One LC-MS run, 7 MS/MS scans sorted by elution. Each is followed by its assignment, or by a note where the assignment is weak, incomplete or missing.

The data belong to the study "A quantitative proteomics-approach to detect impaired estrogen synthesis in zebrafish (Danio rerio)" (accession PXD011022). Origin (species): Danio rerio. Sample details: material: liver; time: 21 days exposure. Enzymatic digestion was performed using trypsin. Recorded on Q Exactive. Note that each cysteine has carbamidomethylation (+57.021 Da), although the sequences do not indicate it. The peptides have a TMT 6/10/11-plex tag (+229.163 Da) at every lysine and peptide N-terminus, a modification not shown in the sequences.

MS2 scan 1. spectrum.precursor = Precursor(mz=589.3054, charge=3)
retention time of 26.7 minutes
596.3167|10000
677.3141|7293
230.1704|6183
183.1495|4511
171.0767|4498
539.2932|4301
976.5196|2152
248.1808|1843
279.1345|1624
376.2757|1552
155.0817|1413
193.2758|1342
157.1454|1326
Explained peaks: 539.29 (y5+), 596.32 (y6+), 976.52 (y10+), 677.31 (b5+), 155.08 (int. GP), 171.08 (int. P(+15.99)G), 230.17 (cleaved tag)
Proposed sequence: DGMSGLP(+15.99)GPIGPP(+15.99)GPR
ID confidence: very low
Other candidates: none

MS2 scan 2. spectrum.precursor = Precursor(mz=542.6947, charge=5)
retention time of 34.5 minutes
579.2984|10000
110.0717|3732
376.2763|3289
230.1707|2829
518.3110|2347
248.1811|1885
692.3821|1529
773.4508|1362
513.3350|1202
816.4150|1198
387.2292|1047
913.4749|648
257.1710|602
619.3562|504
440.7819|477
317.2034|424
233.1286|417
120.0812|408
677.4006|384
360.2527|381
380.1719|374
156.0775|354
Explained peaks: 376.28 (y1+), 513.34 (y2+), 257.17 (y2++), 773.45 (y4+), 387.23 (y4++), 317.20 (b1+), 579.30 (b3+), 692.38 (b4+), 816.42 (int. PMDKD), 110.07 (imm H), 120.08 (imm F), 230.17 (cleaved tag)
Proposed sequence: SFDIPPPPMDKDHPYHK at M+1
ID confidence: high
Other candidates: none

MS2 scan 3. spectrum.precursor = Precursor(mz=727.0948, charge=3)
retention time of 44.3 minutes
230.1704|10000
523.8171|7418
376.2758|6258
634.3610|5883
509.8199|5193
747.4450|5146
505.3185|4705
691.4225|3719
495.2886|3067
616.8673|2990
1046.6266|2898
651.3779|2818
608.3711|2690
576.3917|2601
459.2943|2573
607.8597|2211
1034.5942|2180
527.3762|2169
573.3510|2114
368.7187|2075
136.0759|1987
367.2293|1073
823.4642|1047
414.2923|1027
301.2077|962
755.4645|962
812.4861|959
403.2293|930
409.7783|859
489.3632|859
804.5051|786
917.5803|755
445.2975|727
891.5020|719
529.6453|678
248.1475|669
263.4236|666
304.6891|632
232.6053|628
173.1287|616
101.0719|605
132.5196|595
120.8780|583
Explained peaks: 376.28 (y1+), 505.32 (y2+), 634.36 (y3+), 747.45 (y4+), 1034.59 (y7+), 917.58 (b5+), 459.29 (b5++), 1046.63 (b6+), 523.82 (b6++), 573.35 (b7++), 616.87 (b8++), 607.86 (b8-H2O++), 651.38 (b9-H2O++), 230.17 (cleaved tag)
Proposed sequence: KTGTAEVSSILEEK
ID confidence: very high
Other candidates: none

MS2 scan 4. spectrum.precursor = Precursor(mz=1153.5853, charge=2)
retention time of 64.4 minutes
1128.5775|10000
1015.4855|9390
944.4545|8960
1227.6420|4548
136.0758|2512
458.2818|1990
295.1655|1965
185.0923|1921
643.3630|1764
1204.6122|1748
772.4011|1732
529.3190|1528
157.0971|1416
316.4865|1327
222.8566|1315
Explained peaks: 295.17 (y2+), 458.28 (b2+), 529.32 (b3+), 643.36 (b4+), 772.40 (b5+), 944.45 (b7+), 1015.49 (b8+), 1128.58 (b9+), 1227.64 (b10+), 157.10 (int. GV), 185.09 (int. PS), 136.08 (imm Y)
Proposed sequence: EVANEGDALVAGGVSQTPSYL
ID confidence: high
Other candidates: none

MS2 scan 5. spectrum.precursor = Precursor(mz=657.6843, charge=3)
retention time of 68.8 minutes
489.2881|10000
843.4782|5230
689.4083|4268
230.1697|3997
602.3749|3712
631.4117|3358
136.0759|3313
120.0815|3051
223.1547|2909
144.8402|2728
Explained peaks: 489.29 (b3+), 602.37 (b4+), 689.41 (b5+), 843.48 (b7+), 120.08 (imm F), 136.08 (imm Y), 230.17 (cleaved tag)
Proposed sequence: ATSISPGLVETEFAYR at M+1
ID confidence: high
Other candidates: none

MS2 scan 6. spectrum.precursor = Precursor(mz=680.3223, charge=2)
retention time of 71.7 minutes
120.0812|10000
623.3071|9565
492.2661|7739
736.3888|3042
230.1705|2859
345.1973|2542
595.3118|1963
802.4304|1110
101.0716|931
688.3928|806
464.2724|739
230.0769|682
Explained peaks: 345.20 (b1+), 492.27 (b2+), 623.31 (b3+), 736.39 (b4+), 464.27 (a2+), 595.31 (a3+), 230.08 (int. GGD), 101.07 (imm Q), 120.08 (imm F), 230.17 (cleaved tag)
Proposed sequence: DFMIQGGDFT
ID confidence: moderate
Other candidates: none

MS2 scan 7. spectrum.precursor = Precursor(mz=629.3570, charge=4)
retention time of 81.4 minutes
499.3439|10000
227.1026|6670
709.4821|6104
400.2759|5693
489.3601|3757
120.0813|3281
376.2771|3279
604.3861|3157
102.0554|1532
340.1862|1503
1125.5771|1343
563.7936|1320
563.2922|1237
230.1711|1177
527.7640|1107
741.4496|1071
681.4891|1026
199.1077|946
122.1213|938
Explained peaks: 376.28 (y1+), 489.36 (y2+), 604.39 (y3+), 741.45 (y4+), 1125.58 (y8+), 563.29 (y8++), 400.28 (b2+), 499.34 (b3+), 709.48 (b5+), 681.49 (a5+), 199.11 (int. EP-CO), 227.10 (int. EP), 340.19 (int. PEI), 102.06 (imm E), 230.17 (cleaved tag), 563.79 (y8++ isotope)
Proposed sequence: GLVPIVEPEILPDGDHDLK
ID confidence: low
Other candidates: GIVPIVEPEILPDGDHDLK (low)
The I/L forms fit the peaks equally well.